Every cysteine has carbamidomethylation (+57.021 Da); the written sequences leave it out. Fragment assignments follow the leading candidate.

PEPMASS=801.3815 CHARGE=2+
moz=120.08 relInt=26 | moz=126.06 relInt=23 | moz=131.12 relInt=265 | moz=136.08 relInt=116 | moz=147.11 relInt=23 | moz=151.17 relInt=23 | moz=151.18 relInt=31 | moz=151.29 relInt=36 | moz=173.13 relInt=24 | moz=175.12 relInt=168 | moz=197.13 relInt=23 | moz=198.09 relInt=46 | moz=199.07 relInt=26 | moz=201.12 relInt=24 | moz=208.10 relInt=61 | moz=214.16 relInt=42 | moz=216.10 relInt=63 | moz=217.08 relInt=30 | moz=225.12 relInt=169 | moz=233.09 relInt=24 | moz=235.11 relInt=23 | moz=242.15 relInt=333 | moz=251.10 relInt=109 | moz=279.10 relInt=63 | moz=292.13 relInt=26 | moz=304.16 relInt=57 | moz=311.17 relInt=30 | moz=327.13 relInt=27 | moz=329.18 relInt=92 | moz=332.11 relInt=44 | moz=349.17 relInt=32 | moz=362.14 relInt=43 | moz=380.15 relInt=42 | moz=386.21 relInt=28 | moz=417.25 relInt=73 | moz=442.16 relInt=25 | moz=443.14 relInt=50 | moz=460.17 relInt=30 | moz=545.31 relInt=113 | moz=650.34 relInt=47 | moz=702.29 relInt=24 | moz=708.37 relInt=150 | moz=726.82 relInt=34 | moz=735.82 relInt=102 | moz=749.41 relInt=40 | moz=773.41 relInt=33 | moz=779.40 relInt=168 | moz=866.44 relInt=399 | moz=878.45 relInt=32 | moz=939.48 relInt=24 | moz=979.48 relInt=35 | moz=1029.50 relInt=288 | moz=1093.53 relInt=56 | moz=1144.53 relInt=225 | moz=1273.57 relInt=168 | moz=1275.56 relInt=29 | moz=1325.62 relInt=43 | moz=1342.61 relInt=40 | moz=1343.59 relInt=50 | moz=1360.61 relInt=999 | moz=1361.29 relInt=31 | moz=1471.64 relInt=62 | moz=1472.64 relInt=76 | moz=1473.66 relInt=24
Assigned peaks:
  1360.61 y11
  866.44 y7
  242.15 b2
  1029.50 y8
  1144.53 y9
  225.12 b2-NH3
  1273.57 y10
  779.40 y6
  175.12 y1
  708.37 y5
  136.08 imm(Y)
  545.31 y4
  251.10 int YS
  735.82 y12-H2O^2+
  329.18 b3
  1472.64 y12-NH3 iso1
  417.25 y3
  216.10 int QS
  279.10 int DY
  1471.64 y12-NH3
  304.16 y2
  1343.59 y11-NH3
  198.09 int QS-H2O
  332.11 int SED
  214.16 a2
  311.17 b3-H2O
  460.17 int QSED
  217.08 int SE
  292.13 int YQ
  199.07 int SE-H2O
  233.09 int YS-H2O
  235.11 int AY
Candidate: IQSEDYSAYQIER, 99%
Mods: none | Elemental formula: C69H104N18O26 | Mass error: +7.2 ppm | Explained intensity: 77% | Bonds covered: 11 of 12 | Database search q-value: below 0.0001

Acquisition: Proteins were digested with trypsin. Fragmentation by HCD.